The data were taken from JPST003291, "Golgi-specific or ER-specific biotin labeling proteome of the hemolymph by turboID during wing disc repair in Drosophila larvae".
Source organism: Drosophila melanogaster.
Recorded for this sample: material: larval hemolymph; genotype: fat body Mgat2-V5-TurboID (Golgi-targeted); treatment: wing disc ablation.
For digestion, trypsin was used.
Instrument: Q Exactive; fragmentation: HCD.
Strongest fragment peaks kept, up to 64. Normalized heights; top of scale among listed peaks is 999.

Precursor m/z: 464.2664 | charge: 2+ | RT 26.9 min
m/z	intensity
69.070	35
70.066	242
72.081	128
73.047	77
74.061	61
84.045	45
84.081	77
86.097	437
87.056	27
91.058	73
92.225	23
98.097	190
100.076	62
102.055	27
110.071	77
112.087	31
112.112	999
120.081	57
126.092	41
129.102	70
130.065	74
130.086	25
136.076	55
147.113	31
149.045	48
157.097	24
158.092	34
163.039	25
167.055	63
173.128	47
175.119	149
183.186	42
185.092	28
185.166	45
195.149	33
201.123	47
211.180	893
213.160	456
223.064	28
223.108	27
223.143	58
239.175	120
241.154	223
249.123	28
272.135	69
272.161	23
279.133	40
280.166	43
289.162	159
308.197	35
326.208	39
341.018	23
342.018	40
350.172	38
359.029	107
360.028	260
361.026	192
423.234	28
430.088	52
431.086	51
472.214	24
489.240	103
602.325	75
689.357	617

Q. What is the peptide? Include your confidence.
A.
1. (+26)-VISLAENR, very likely

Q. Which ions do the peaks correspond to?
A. 175.119: y1 | 289.162: y2 | 489.240: y4 | 602.325: y5 | 689.357: y6 | 126.092: b1 | 239.175: b2 | 326.208: b3 | 158.092: y1-NH3 | 272.135: y2-NH3 | 472.214: y4-NH3 | 308.197: b3-H2O | 98.097: a1 | 211.180: a2 | 173.128: internal IS-CO | 201.123: internal IS | 272.161: internal SLA | 72.081: imm V | 84.045: imm E-H2O | 86.097: imm L/I | 87.056: imm N | 102.055: imm E | 112.087: imm R-NH3

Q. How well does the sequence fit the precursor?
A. The deviation from the calculated m/z of 464.2665 is -0.3 ppm.

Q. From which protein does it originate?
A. Larval serum protein 1 beta chain (Lsp1beta, P11996), residues 600 to 607.

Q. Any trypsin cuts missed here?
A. No missed cleavages.

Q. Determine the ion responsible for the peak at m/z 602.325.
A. It is y5 at m/z 602.325: the last 5 residues (LAENR), charge 1+.